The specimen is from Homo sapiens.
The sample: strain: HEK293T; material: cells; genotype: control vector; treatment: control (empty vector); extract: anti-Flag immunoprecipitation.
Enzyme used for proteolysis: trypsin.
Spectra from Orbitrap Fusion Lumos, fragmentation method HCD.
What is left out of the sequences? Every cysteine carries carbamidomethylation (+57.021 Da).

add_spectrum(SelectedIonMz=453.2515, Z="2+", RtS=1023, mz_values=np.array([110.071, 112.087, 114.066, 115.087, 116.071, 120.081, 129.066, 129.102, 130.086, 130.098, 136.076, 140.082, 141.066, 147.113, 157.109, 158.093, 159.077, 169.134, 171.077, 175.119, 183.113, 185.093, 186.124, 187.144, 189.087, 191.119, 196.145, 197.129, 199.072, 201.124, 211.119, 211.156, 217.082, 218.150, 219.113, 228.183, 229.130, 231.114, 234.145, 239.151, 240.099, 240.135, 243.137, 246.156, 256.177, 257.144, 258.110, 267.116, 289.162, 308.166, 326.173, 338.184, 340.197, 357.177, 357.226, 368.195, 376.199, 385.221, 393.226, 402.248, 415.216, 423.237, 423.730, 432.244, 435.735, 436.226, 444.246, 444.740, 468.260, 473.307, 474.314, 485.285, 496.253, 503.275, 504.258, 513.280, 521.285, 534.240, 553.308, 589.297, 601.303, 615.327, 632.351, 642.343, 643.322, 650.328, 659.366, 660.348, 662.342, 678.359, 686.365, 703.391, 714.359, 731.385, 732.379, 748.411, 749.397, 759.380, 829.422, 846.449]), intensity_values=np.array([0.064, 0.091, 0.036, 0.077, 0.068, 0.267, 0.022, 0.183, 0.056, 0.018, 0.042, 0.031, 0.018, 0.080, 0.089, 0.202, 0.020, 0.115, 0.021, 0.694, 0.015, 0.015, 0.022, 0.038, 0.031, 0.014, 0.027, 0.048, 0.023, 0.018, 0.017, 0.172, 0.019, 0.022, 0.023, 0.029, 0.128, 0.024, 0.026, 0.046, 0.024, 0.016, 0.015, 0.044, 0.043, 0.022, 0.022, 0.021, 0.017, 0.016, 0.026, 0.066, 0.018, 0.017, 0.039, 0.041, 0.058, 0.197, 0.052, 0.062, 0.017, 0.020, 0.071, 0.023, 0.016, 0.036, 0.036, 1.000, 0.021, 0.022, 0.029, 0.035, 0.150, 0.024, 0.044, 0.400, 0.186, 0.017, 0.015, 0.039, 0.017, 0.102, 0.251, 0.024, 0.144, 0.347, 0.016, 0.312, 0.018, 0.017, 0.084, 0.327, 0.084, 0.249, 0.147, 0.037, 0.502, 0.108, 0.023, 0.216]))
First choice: RVEQFAR (confidence 99%)
Elemental formula: C39H64N14O11
Theoretical neutral mass: 904.4879 Da
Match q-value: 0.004
Protein: Serine hydroxymethyltransferase, mitochondrial (SHMT2, P34897)
Precursor neutral mass: 904.488 Da
Peptide ends: one end was not made by the enzyme
Annotated peaks: y1 +R (175.119), y2 +A (246.156), y3 +F (393.226), y4 +Q (521.285), y5 +E (650.328), y6 +V (749.397), b2 +RV (256.177), b3 +E (385.221), b4 +Q (513.280), b4^2 (257.144), b5 +F (660.348), b6 +A (731.385), y1-H2O (157.109), y1-NH3 (158.093), y2-NH3 (229.130), y3-NH3 (376.199), y4-H2O (503.275), y4-NH3 (504.258), b2-NH3 (239.151), b3-NH3 (368.195), b4-NH3 (496.253), b5-H2O (642.343), b5-NH3 (643.322), b6-NH3 (714.359), a2 (228.183), a3 (357.226), a4 (485.285), a5 (632.351), a6 (703.391), p-H2O^2 (444.246), p-NH3^2 (444.740), internal FA-CO (191.119), internal FA (219.113), internal EQ-H2O (240.099), internal EQ (258.110), internal VEQ (357.177), imm(R-NH3) (112.087), imm(F) (120.081)